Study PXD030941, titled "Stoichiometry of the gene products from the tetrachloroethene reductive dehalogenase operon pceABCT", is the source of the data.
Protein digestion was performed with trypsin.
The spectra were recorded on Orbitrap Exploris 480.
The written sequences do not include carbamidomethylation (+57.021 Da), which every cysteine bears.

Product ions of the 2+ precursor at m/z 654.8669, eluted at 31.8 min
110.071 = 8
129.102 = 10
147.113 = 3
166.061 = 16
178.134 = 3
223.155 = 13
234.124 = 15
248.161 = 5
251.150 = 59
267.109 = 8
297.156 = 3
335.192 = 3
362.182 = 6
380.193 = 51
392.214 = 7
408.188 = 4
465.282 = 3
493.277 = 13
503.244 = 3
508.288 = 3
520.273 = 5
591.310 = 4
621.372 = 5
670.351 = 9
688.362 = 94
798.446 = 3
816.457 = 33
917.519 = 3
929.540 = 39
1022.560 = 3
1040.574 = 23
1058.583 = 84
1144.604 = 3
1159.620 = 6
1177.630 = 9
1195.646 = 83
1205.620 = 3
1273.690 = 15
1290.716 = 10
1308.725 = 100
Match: LHELKPAQGSTK - confident, 99%
Modified residues: none
Formula: C57H97N17O18
Calculated monoisotopic mass: 1307.7197 Da
Precursor error: -0.4 ppm
Cleavages seen: 11 of 11
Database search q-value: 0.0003
Explained peaks:
* 110.071 = imm(H)
* 129.102 = y1-H2O
* 147.113 = y1
* 223.155 = a2
* 248.161 = y2
* 251.150 = b2
* 267.109 = internal HE
* 297.156 = internal PAQ
* 335.192 = y3
* 362.182 = b3-H2O
* 380.193 = b3
* 392.214 = y4
* 465.282 = a4
* 493.277 = b4
* 503.244 = y5-NH3
* 508.288 = internal HELK
* 520.273 = y5
* 591.310 = y6
* 621.372 = b5
* 670.351 = y7-H2O
* 688.362 = y7
* 798.446 = y8-H2O
* 816.457 = y8
* 917.519 = b8
* 929.540 = y9
* 1040.574 = y10-H2O
* 1058.583 = y10
* 1144.604 = b11-H2O
* 1177.630 = y11-H2O
* 1195.646 = y11
* 1308.725 = p